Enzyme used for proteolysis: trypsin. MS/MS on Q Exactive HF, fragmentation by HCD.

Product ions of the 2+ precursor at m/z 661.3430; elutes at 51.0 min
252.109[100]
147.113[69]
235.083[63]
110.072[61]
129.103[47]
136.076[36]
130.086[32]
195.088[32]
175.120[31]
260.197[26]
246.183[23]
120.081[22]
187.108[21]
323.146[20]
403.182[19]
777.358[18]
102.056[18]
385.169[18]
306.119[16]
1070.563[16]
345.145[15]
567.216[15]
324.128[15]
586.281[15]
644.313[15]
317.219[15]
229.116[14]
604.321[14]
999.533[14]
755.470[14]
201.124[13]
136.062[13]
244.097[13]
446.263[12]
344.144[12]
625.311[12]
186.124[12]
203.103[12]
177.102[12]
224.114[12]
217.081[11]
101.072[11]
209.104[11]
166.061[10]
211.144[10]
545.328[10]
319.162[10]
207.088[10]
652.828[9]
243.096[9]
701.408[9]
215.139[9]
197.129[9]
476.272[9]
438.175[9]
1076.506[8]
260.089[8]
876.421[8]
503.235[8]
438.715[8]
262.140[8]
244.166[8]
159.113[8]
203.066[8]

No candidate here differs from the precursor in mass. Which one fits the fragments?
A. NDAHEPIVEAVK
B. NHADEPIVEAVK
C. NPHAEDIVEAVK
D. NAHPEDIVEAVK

B.

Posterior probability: 99%
Matched peaks: Imm-E = 102.056; Imm-H = 110.072; y1-H2O = 129.103; y1-NH3 = 130.086; y1 = 147.113; int VE-CO = 201.124; int HA = 209.104; int PI = 211.144; a2 = 224.114; int VE = 229.116; b2-NH3 = 235.083; y2 = 246.183; b2 = 252.109; b3-NH3 = 306.119; y3 = 317.219; b3 = 323.146; b6-NH3++ = 324.128; b4 = 438.175; b8++ = 438.715; y4 = 446.263; b9++ = 503.235; y5 = 545.328; b5 = 567.216; y11++ = 604.321; parent-NH3++ = 652.828; y7 = 755.470; b7 = 777.358; b8 = 876.421; y9 = 999.533; y10 = 1070.563; b10 = 1076.506